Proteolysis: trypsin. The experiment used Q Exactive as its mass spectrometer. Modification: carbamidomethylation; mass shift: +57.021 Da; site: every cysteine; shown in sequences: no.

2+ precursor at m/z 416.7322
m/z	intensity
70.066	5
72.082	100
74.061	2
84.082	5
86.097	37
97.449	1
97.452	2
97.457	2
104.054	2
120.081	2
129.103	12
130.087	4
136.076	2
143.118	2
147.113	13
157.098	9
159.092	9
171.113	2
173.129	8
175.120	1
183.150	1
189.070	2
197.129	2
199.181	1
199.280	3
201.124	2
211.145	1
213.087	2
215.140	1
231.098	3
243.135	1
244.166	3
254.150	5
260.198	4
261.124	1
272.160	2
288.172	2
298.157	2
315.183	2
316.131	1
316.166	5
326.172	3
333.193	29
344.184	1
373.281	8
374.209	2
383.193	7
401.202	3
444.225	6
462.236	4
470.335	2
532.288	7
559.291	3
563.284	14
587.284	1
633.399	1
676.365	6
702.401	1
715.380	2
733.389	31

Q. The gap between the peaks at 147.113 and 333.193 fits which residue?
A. The separation is 186.080, consistent with tryptophan (W) at residue mass 186.079.

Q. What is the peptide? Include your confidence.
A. VGLTEWK
ID confidence: 99%

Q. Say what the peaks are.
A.
mz,ion
72.08,imm V
74.06,imm T
84.08,imm K-NH3
86.10,imm L/I
129.10,a2+
130.09,y1-NH3+
143.12,int GL-CO
147.11,y1+
157.10,b2+
159.09,imm W
171.11,int GL
197.13,int LT-H2O
213.09,int TE-H2O
215.14,int LT
231.10,int TE
254.15,int GLT-H2O
272.16,int GLT
315.18,y2-H2O+
316.13,int EW
316.17,y2-NH3+
326.17,int LTE-H2O
333.19,y2+
344.18,int LTE
401.20,int GLTE
444.23,y3-H2O+
462.24,y3+
563.28,y4+
676.37,y5+
715.38,y6-H2O+
733.39,y6+

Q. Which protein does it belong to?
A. Putative ABC transport system ATP-binding protein (SAMN04487775_101521, A0A1I3IDG5, Treponema bryantii), residues 177 to 183.

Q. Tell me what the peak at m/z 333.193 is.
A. The signal at m/z 333.193 corresponds to y2+, namely the last 2 residues (WK), charge 1+.

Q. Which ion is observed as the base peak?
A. The ion observed at m/z 72.082 is imm V. It represents the immonium ion of valine.

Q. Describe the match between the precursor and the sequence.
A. Calc. m/z 416.7318, error +1.0 ppm.